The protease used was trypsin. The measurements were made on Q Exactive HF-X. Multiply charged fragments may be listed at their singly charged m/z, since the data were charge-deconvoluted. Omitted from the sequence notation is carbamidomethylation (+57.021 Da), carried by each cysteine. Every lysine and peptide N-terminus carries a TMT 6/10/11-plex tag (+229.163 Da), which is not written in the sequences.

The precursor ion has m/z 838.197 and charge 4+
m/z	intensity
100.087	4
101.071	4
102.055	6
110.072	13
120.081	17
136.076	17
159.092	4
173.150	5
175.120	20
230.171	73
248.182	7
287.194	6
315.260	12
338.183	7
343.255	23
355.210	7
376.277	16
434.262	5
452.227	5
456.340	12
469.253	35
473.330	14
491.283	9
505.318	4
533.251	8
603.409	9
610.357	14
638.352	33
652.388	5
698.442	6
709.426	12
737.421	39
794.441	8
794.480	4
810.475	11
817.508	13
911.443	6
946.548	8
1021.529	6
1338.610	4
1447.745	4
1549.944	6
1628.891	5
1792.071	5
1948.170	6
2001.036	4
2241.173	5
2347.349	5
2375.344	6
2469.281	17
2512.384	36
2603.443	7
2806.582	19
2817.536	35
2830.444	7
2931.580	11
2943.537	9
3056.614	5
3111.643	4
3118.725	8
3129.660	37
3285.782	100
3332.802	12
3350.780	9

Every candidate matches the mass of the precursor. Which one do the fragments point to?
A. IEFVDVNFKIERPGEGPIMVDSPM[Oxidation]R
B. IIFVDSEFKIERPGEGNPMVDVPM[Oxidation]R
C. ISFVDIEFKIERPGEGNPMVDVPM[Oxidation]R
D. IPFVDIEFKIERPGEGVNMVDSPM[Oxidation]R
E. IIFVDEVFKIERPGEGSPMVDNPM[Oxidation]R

Choice E, IIFVDEVFKIERPGEGSPMVDNPM[Oxidation]R. Compare the matched b and y ions: 3 for A, 7 for B, 3 for C, 3 for D and 14 for E.

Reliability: highly likely, 95%
Marked peaks: y1 +R (175.120) | y4 +NPM[Oxidation] (533.251) | b1 +I (343.255) | b2 +I (456.340) | b3 +F (603.409) | b5 +VD (817.508) | b6 +E (946.548) | b9 +VFK (1549.944) | b11 +IE (1792.071) | b12 +R (1948.170) | b17 (2375.344) | b19 +PM (2603.443) | b21 +VD (2817.536) | b22 +N (2931.580) | y3-CH4SO (355.210) | y4-CH4SO (469.253) | y8-CH4SO (911.443) | y13-CH4SO (1338.610) | y18-CH4SO (2241.173) | y20-CH4SO (2469.281) | y23-CH4SO (2830.444) | y24-CH4SO (2943.537) | a1 (315.260) | a17 (2347.349) | imm E (102.055) | imm F (120.081) | tag ion (230.171)